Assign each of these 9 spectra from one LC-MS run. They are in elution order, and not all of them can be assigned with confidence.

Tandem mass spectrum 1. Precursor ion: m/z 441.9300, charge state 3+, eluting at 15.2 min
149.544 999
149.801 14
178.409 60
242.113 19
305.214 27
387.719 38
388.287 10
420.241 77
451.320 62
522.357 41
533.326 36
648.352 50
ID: (+304.21)-DIDT(-18.01)AAK(+304.21) [fairly confident, 85%]
Assignments: 451.320 y(1) | 522.357 y(2) | 420.241 b(1) | 533.326 b(2) | 648.352 b(3) | 387.719 y(5)-NH3 2+ | 305.214 cleaved tag

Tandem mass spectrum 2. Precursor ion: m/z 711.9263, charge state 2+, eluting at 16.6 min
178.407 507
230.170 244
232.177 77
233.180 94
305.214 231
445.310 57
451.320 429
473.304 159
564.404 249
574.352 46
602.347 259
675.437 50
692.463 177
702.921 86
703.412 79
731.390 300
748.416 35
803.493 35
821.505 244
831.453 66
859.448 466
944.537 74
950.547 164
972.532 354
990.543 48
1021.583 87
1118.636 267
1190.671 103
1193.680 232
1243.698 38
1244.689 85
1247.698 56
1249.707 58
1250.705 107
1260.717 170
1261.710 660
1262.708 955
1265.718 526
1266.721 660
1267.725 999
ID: (+304.21)-PAEEQLK(+304.21) [confident, 99%]
Assignments: 451.320 y(1) | 564.404 y(2) | 692.463 y(3) | 821.505 y(4) | 950.547 y(5) | 1021.583 y(6) | 473.304 b(2) | 602.347 b(3) | 731.390 b(4) | 859.448 b(5) | 972.532 b(6) | 675.437 y(3)-NH3 | 803.493 y(4)-H2O | 445.310 a(2) | 574.352 a(3) | 831.453 a(5) | 944.537 a(6) | 702.921 prec-H2O 2+ | 703.412 prec-NH3 2+ | 305.214 cleaved tag

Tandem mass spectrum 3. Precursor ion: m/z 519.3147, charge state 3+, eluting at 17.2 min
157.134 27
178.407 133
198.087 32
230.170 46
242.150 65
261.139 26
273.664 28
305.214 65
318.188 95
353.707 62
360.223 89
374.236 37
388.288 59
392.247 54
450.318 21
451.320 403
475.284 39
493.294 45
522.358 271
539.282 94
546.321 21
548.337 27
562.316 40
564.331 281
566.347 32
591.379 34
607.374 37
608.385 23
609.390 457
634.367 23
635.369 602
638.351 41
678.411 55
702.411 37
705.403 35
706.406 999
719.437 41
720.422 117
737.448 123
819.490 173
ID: (+304.21)-STAAALQSAK(+304.21) [confident, 99%]
Assignments: 451.320 y(1) | 522.358 y(2) | 609.390 y(3) | 737.448 y(4) | 392.247 b(1) | 493.294 b(2) | 564.331 b(3) | 635.369 b(4) | 706.406 b(5) | 819.490 b(6) | 591.379 y(3)-H2O | 719.437 y(4)-H2O | 720.422 y(4)-NH3 | 360.223 y(4)-H2O 2+ | 475.284 b(2)-H2O | 546.321 b(3)-H2O | 607.374 a(4) | 678.411 a(5) | 242.150 LQ internal | 305.214 cleaved tag

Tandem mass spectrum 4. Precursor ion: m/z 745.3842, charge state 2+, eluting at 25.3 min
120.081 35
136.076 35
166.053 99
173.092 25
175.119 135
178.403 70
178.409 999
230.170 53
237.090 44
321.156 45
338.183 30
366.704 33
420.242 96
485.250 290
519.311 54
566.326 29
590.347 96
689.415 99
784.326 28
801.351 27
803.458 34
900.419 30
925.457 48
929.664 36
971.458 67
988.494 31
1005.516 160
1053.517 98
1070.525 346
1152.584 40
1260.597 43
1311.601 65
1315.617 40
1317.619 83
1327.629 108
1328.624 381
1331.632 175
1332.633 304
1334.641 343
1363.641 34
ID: (+304.21)-DVAVNSDFYR [confident, 99%]
Assignments: 175.119 y(1) | 338.183 y(2) | 485.250 y(3) | 801.351 y(6) | 900.419 y(7) | 971.458 y(8) | 1070.525 y(9) | 420.242 b(1) | 519.311 b(2) | 590.347 b(3) | 689.415 b(4) | 803.458 b(5) | 1005.516 b(7) | 1152.584 b(8) | 321.156 y(2)-NH3 | 784.326 y(6)-NH3 | 988.494 b(7)-NH3 | 120.081 imm F | 136.076 imm Y

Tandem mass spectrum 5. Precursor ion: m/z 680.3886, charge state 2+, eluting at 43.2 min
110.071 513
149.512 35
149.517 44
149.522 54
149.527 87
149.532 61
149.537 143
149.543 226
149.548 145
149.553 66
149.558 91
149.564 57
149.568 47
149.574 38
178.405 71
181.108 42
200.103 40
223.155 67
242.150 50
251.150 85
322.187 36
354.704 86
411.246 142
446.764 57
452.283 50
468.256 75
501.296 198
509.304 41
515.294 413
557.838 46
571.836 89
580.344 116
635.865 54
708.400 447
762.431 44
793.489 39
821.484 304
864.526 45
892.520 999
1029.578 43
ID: (+304.21)-FGAQLAHIQA [confident, 99%]
Assignments: 468.256 y(4) | 452.283 b(1) | 509.304 b(2) | 580.344 b(3) | 708.400 b(4) | 821.484 b(5) | 892.520 b(6) | 1029.578 b(7) | 515.294 b(7) 2+ | 571.836 b(8) 2+ | 635.865 b(9) 2+ | 200.103 y(2)-H2O | 793.489 a(5) | 864.526 a(6) | 223.155 HI-CO internal | 242.150 QL internal | 251.150 HI internal | 322.187 LAH internal | 110.071 imm H

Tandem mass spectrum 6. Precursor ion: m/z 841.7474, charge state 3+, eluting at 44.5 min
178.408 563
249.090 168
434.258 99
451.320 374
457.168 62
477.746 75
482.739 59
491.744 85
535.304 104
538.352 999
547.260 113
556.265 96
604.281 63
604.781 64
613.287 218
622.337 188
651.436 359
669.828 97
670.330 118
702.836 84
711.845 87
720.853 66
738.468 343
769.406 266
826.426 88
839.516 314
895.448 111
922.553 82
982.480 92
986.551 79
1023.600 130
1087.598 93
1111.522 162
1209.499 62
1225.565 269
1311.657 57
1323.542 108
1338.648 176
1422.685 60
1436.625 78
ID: (+304.21)-ETSFGS(+79.97)SENITM(+15.99)TSLSK(+304.21) [leaning, 70%] / (+304.21)-ETSFGSS(+79.97)ENITM(+15.99)TSLSK(+304.21) [doubtful, 30%]
Assignments for the first candidate: 451.320 y(1) | 538.352 y(2) | 651.436 y(3) | 738.468 y(4) | 839.516 y(5) | 986.551 y(6) | 1087.598 y(7) | 434.258 b(1) | 535.304 b(2) | 622.337 b(3) | 769.406 b(4) | 826.426 b(5) | 1209.499 b(8) | 1323.542 b(9) | 1436.625 b(10) | 922.553 y(6)-CH4SO | 1023.600 y(7)-CH4SO | 895.448 b(6)-H3PO4 | 982.480 b(7)-H3PO4 | 1111.522 b(8)-H3PO4 | 1225.565 b(9)-H3PO4 | 1338.648 b(10)-H3PO4 | 249.090 TM(+15.99) internal

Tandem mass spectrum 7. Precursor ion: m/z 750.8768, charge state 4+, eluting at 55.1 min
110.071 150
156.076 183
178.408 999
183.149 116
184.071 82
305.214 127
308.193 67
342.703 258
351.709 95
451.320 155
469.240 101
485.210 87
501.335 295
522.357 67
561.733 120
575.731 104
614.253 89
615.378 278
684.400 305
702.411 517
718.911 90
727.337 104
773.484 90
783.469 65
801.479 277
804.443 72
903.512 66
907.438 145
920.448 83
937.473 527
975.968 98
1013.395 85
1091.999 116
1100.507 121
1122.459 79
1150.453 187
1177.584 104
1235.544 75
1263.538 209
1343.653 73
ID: (+304.21)-PVNSVPFEDGHTDNHLPLLENNTH [fairly confident, 90%]
Assignments: 156.076 y(1) | 485.210 y(4) | 614.253 y(5) | 727.337 y(6) | 937.473 y(8) | 469.240 y(8) 2+ | 1100.507 y(19) 2+ | 501.335 b(2) | 615.378 b(3) | 702.411 b(4) | 801.479 b(5) | 907.438 b(14) 2+ | 975.968 b(15) 2+ | 920.448 y(8)-NH3 | 1091.999 y(19)-NH3 2+ | 684.400 b(4)-H2O | 783.469 b(5)-H2O | 773.484 a(5) | 110.071 imm H | 305.214 cleaved tag

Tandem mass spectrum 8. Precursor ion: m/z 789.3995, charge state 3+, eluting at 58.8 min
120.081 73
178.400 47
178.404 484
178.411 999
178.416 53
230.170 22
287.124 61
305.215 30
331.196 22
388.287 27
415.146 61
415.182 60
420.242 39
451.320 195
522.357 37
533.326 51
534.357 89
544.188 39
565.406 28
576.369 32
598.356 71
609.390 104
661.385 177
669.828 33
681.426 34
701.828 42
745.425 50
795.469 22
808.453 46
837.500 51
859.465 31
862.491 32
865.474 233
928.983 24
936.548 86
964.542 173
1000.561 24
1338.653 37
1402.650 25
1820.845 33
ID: (+304.21)-DLQFGVPSDDENFM(+15.99)K(+304.21) [confident, 99%]
Assignments: 451.320 y(1) | 598.356 y(2) | 745.425 y(3) | 859.465 y(4) | 1402.650 y(9) | 701.828 y(9) 2+ | 420.242 b(1) | 533.326 b(2) | 661.385 b(3) | 808.453 b(4) | 865.474 b(5) | 964.542 b(6) | 534.357 y(2)-CH4SO | 681.426 y(3)-CH4SO | 795.469 y(4)-CH4SO | 1338.653 y(9)-CH4SO | 669.828 y(9)-CH4SO 2+ | 936.548 a(6) | 415.146 PSDD internal | 544.188 PSDDE internal | 120.081 imm F | 305.215 cleaved tag

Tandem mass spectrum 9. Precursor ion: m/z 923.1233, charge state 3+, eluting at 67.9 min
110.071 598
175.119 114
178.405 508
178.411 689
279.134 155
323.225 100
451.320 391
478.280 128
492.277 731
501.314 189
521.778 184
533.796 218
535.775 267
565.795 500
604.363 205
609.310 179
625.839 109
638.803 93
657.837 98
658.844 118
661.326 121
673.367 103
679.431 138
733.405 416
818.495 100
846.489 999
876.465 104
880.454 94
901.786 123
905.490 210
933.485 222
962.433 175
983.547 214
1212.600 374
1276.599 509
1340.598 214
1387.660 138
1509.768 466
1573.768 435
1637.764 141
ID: (+304.21)-LADELHM(+15.99)PSLPEMM(+31.99)FGDNVLR [tentative, 45%] / (+304.21)-LADELHM(+15.99)PSLPEM(+31.99)MFGDNVLR [tentative, 40%]
Assignments for the first candidate: 175.119 y(1) | 501.314 y(4) | 673.367 y(6) | 1340.598 y(11) | 1637.764 y(14) | 604.363 b(3) | 733.405 b(4) | 846.489 b(5) | 983.547 b(6) | 492.277 b(6) 2+ | 565.795 b(7) 2+ | 657.837 b(9) 2+ | 818.495 a(5) | 901.786 prec-CH4SO 3+ | 110.071 imm H

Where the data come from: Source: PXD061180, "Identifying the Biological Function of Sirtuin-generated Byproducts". The sample originates from Homo sapiens. Sample details: strain: HCT116; material: cell lysate; extract: soluble fraction after 48-58 °C heat gradient; multiplexed treatments: water control, O-acetyl-ADP-ribose, ADP-ribose, nicotinamide, NAD, AMP (1 mM each). The peptides come from proteins digested with trypsin. The mass spectrometer used was Orbitrap Fusion Lumos, with HCD as the fragmentation method.